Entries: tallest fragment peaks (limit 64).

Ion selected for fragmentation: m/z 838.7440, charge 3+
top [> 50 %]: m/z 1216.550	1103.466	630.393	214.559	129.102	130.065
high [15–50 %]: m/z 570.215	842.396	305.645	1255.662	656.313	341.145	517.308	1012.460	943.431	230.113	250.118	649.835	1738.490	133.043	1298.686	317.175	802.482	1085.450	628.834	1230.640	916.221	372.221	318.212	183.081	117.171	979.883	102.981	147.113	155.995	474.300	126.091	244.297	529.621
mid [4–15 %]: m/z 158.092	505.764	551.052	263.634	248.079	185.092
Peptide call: NYLHQWTC(+57.02)LPDQNDVIQAK(+43.01)K
ID confidence: 0.40
Assigned peaks:
  129.10 y1-H2O+
  133.04 immonium C(cam)
  147.11 y1+
  250.12 a2+
  318.21 y2+
  341.15 int PDQ
  372.22 y3-NH3+
  517.31 y4+
  570.22 int PDQND
  630.39 y5+
  649.84 y11++
  656.31 b5+
  842.40 b6+
  943.43 b7+
  1085.45 b8-H2O+
  1103.47 b8+
  1216.55 b9+

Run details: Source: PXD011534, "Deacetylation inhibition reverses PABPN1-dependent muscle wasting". The sample derives from Mus musculus. Experimental condition: genotype: PABPN1 knockdown (shRNA); extract: acetyl-lysine peptide enrichment. Digestion protease: trypsin. Spectrometer: Q Exactive.